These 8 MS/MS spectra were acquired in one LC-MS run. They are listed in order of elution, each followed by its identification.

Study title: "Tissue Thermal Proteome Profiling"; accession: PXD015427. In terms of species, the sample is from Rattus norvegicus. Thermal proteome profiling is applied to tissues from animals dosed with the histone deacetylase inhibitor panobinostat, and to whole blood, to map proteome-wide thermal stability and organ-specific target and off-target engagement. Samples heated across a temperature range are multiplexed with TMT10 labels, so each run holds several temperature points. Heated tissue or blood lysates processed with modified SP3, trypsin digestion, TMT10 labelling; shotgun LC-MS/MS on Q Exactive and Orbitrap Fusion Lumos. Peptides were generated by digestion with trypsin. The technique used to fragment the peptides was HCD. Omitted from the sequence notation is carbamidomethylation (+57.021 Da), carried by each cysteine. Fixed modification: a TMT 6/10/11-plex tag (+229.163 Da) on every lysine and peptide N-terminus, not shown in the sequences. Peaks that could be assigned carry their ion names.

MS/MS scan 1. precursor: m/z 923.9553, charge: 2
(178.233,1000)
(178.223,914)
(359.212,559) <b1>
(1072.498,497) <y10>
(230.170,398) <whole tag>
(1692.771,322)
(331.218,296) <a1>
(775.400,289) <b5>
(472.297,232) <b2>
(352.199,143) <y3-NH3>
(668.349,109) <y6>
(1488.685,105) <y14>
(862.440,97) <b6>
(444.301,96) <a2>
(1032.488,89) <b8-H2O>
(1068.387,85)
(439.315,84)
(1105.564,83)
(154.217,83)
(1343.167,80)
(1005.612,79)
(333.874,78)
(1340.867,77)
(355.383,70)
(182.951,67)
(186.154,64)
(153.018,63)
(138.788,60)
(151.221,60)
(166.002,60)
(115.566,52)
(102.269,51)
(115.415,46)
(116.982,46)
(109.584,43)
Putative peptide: ELTSDSSTENQGPPR
Estimated probability: 0.90
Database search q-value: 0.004

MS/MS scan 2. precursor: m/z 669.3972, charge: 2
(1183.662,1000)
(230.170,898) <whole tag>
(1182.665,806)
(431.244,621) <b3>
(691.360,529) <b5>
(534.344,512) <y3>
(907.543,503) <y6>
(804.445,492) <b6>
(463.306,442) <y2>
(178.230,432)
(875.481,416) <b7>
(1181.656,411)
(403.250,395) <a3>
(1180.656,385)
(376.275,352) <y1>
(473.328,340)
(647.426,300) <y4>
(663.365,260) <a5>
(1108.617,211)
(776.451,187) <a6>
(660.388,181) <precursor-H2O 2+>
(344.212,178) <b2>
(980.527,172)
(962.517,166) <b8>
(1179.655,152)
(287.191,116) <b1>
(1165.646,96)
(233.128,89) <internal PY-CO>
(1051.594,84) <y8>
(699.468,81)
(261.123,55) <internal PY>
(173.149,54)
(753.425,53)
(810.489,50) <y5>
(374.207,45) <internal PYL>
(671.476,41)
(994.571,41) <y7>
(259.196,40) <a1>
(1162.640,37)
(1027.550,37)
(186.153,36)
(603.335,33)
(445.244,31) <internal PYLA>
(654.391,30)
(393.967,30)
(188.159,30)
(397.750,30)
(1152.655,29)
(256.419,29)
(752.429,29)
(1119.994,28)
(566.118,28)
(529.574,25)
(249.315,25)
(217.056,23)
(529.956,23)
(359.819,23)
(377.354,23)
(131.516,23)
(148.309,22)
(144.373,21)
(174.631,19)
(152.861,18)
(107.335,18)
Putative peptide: GGSPYLASK
Estimated probability: 0.99
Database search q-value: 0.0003

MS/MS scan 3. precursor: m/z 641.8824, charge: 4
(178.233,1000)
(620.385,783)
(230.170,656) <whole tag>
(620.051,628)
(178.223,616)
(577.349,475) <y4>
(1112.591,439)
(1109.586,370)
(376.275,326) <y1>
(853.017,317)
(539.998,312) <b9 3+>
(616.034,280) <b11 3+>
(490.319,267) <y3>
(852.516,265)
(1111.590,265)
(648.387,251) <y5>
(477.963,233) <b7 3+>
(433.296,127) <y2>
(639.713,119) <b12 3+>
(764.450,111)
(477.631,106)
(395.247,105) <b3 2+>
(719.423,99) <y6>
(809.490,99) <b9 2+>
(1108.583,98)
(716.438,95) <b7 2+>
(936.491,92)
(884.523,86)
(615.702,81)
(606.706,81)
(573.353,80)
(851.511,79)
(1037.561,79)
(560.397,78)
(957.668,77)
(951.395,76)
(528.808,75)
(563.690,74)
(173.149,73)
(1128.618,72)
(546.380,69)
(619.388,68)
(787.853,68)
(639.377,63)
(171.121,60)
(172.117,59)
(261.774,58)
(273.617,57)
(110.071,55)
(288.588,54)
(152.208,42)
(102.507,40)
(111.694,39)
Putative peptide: KSDGKIDVSVEAASGGK
Estimated probability: 0.99
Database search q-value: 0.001

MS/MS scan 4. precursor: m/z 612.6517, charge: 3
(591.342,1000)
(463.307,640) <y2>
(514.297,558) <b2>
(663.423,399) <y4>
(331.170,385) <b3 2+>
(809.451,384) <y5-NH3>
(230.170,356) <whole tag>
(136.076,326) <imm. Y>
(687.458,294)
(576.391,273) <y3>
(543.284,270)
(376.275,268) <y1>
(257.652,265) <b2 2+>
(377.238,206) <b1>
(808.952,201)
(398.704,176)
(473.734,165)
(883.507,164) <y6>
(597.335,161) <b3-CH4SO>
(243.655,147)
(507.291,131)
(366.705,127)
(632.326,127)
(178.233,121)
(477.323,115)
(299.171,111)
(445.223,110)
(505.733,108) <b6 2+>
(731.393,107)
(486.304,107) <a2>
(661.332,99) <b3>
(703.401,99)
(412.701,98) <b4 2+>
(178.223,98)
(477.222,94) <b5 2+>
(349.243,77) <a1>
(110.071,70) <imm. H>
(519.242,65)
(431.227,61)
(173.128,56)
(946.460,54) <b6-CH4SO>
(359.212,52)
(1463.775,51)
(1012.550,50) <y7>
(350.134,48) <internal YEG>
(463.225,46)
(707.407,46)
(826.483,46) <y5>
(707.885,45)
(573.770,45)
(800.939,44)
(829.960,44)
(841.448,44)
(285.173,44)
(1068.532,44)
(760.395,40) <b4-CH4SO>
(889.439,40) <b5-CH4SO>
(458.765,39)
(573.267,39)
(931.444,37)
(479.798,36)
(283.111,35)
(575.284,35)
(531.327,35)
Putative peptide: FHM(+15.99)YEGYSLSK
Estimated probability: 0.99
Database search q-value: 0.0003

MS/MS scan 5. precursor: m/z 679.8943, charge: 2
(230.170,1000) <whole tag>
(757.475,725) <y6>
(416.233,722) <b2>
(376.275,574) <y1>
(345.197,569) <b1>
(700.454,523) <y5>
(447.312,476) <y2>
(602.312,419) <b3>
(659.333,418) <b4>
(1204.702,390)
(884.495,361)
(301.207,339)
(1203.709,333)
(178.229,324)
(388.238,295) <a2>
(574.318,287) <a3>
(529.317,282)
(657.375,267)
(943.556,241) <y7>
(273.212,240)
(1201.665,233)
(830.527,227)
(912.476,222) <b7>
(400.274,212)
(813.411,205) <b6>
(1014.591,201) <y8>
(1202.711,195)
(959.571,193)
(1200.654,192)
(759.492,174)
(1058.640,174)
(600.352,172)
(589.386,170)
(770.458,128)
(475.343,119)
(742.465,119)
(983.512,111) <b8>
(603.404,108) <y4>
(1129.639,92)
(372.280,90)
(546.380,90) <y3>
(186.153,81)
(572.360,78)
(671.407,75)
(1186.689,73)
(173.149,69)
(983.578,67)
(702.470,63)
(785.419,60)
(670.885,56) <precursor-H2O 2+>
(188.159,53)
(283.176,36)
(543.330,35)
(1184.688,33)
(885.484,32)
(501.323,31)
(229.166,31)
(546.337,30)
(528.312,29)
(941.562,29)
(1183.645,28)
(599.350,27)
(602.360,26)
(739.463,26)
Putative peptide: DAWGPGVAK
Estimated probability: 0.99
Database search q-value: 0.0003

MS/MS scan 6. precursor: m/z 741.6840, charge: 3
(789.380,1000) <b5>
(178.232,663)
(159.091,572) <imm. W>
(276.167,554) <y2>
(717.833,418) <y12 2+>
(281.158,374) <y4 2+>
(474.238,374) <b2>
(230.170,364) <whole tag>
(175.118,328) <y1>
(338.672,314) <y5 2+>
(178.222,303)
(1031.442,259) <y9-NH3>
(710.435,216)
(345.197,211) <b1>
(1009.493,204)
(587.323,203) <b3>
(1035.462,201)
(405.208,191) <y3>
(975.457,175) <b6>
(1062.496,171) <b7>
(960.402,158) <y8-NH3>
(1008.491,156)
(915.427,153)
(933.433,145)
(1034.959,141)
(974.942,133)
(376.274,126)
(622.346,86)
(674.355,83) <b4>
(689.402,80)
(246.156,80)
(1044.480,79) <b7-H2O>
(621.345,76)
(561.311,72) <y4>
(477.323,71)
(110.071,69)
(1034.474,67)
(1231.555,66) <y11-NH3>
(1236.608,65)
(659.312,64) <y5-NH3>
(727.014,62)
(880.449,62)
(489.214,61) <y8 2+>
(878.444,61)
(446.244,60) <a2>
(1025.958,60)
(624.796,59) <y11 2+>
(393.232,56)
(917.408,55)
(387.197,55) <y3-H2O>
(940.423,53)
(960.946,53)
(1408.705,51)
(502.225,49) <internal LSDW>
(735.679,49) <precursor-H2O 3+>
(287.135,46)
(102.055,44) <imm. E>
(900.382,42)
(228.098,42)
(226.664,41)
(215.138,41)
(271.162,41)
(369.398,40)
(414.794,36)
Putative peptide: DELSDWSLAGEDDRETR
Estimated probability: 0.99
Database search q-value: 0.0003

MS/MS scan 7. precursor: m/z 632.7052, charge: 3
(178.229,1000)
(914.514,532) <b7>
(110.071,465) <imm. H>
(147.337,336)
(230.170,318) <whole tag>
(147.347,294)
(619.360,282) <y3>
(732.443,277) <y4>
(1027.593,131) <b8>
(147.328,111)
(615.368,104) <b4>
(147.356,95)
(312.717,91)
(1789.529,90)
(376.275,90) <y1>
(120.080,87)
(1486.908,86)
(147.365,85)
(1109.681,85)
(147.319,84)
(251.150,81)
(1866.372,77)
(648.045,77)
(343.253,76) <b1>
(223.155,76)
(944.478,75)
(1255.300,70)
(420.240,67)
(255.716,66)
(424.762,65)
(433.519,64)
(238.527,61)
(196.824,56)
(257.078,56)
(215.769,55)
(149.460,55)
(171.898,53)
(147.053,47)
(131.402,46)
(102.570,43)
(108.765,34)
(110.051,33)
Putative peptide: LGSQLADLHLENK
Estimated probability: 0.99
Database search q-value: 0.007

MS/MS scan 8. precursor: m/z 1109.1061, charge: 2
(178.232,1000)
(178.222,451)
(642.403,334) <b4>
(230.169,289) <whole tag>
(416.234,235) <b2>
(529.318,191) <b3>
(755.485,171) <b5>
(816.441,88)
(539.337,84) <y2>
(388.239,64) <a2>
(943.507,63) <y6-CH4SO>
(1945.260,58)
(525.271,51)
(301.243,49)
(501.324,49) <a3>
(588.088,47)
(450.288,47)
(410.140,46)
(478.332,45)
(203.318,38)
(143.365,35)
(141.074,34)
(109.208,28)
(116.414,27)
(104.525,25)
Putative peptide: GEILIGGQNVTM(+15.99)GYYK
Estimated probability: 0.90
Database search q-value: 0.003